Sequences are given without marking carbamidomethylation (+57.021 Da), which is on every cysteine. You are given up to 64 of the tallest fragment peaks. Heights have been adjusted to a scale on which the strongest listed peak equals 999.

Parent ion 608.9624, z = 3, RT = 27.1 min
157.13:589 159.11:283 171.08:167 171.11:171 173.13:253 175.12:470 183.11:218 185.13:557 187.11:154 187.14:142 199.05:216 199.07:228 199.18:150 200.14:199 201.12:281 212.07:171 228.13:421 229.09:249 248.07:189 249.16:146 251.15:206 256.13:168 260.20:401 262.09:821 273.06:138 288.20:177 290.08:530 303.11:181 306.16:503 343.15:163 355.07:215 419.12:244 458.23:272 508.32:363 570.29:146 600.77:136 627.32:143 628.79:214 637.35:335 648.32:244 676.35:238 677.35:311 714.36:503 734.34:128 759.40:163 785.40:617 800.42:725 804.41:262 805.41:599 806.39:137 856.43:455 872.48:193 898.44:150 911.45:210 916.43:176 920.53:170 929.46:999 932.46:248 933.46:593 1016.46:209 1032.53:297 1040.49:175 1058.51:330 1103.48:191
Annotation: y1 at 175.12, b2-NH3 at 212.07, b2 at 229.09, y2 at 306.16, y10++ at 628.79, y5 at 648.32, y7 at 898.44
ID: NNLNIDQDHIINDMR 90%
Monoisotopic mass: 1823.8584 Da
Mass error: +3.8 ppm
Bond coverage: 6 of 14
Likely interfering peptide: CEEYETFLK/2 at m/z 609.77, with y2 at 260.20, b2 at 290.08, b3 at 419.12, y5 at 637.35, y6 at 800.42, y7 at 929.46, y8 at 1058.51

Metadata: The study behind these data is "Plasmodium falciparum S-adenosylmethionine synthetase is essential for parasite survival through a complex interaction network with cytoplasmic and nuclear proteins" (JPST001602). Digestion protease: trypsin. For these spectra the fragmentation method was HCD.